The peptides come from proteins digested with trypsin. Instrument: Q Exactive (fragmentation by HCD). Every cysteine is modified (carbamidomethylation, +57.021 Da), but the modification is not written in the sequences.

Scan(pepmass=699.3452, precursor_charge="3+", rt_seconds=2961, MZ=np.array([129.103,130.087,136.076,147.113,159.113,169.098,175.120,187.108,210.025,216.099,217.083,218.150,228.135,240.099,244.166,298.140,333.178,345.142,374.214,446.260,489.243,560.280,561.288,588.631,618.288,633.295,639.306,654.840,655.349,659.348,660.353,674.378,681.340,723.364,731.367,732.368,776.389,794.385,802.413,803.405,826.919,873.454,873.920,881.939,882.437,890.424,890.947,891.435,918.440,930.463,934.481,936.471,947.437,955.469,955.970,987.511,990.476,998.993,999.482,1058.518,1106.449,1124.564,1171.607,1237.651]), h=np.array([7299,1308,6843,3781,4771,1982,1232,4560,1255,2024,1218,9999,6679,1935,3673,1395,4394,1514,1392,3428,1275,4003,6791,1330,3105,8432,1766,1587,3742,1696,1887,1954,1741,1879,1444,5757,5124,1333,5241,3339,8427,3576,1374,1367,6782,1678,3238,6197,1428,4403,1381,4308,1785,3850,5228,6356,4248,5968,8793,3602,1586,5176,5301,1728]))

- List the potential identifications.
  VSEQTNEALHNAQIDLDAK
Probability correct: 99%

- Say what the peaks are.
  [(129.10, "y1-H2O"), (130.09, "y1-NH3"), (147.11, "y1"), (159.11, "a2"), (169.10, "b2-H2O"), (187.11, "b2"), (216.10, "internal TN"), (217.08, "internal SE"), (218.15, "y2"), (298.14, "b3-H2O"), (333.18, "y3"), (345.14, "internal SEQ"), (446.26, "y4"), (561.29, "y5"), (654.84, "y12(2+)"), (674.38, "y6"), (776.39, "y14(2+)"), (826.92, "y15(2+)"), (873.45, "y8"), (873.92, "b16-NH3(2+)"), (881.94, "y16-H2O(2+)"), (882.44, "b16(2+)"), (890.95, "y16(2+)"), (955.47, "y17(2+)"), (955.97, "y17(2+) isotope"), (987.51, "y9"), (990.48, "y18-NH3(2+)"), (998.99, "y18(2+)"), (1124.56, "y10"), (1237.65, "y11")]
Looks chimeric with: VQIQQAIEDAQR, charge 2, m/z 699.87; its peaks: y1 175.12, b2 228.14, y3 374.21, y4 489.24, y5 618.29, y6 731.37, y8 930.46, y9 1058.52, y10 1171.61